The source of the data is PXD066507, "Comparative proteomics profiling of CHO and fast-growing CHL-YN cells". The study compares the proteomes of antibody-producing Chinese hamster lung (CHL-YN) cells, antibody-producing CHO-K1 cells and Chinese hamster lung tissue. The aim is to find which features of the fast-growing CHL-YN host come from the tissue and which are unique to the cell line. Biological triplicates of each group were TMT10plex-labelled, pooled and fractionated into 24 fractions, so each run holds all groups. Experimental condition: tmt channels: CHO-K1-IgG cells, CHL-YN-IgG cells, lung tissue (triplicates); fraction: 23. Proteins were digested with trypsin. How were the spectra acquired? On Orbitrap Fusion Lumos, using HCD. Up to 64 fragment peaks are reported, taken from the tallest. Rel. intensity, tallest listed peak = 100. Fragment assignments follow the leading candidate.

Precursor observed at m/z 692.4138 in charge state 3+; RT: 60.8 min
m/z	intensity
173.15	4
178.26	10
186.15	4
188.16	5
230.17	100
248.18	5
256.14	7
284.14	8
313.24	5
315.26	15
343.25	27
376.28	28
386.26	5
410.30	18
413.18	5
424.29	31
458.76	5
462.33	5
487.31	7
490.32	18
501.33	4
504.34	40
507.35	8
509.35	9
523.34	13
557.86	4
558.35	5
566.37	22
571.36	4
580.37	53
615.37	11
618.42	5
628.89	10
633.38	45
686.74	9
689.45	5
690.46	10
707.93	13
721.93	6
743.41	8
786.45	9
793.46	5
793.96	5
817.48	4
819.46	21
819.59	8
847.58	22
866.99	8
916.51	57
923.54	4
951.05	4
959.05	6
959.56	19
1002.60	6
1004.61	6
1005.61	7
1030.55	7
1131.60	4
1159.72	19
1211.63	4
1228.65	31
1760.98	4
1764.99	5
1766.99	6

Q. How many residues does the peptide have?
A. Length: 11 residues.

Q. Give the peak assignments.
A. 376.28 -> y1; 504.34 -> y2; 633.38 -> y3; 819.46 -> y4; 916.51 -> y5; 458.76 -> y5++; 1030.55 -> y6; 1131.60 -> y7; 1228.65 -> y8; 793.46 -> y9++; 866.99 -> y10++; 343.25 -> b1; 490.32 -> b2; 847.58 -> b3; 424.29 -> b3++; 523.34 -> b5++; 1159.72 -> b6; 580.37 -> b6++; 628.89 -> b7++; 721.93 -> b8++; 786.45 -> b9++; 487.31 -> y2-NH3; 615.37 -> y3-H2O; 1211.63 -> y8-NH3; 571.36 -> b6-H2O++; 315.26 -> a1; 462.33 -> a2; 819.59 -> a3; 686.74 -> prec-NH3+++; 256.14 -> internal PW-CO; 284.14 -> internal PW; 413.18 -> internal PWE; 230.17 -> tag ion; 793.96 -> y9++ 13C

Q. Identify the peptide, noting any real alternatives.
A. [+229.1629]-LFK[+229.1629]PTNPWEQK[+229.1629]
ID confidence: secure, 99%
Competing matches: nothing close

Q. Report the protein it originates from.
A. ATP synthase F(0) complex subunit 8 (MT-ATP8, P14414), residues 44 to 54.

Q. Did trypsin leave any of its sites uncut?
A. No, none.